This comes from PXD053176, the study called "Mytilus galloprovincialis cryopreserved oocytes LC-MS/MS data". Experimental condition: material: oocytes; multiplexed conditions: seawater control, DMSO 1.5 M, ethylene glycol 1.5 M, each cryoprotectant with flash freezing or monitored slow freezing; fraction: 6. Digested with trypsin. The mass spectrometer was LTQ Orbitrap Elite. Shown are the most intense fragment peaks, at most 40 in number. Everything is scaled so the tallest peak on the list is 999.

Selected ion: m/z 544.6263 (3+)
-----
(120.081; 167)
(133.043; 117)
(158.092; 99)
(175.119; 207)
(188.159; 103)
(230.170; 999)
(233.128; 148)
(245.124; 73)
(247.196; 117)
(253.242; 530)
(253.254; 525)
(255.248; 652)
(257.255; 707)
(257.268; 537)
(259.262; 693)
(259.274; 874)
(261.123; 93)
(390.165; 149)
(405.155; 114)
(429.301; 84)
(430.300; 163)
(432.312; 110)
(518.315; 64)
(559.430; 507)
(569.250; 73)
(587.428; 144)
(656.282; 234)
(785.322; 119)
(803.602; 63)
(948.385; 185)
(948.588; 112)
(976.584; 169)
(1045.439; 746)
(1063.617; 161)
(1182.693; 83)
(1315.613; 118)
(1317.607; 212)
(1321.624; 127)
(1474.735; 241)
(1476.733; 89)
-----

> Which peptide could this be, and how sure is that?
[+229.1629]-K[+229.1629]PYESFC[+57.0215]SR
Match confidence: high, 99%
Other candidates: none in contention

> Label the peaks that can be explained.
120.081  immonium F
133.043  immonium C(cam)
158.092  y_1-NH3
175.119  y_1
230.170  whole tag
245.124  y_2-NH3
390.165  int(PYE)
405.155  y_3-NH3
559.430  a_1
569.250  y_4
587.428  b_1
656.282  y_5
785.322  y_6
948.385  y_7
948.588  a_4
976.584  b_4
1045.439  y_8
1063.617  b_5

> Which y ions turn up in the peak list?
y1, y4, y5, y6, y7 and y8.

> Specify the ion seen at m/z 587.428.
The ion b_1 accounts for m/z 587.428: the first residue (K), charge 1+.

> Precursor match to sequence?
The m/z calculates to 544.6254, so the error is +1.7 ppm.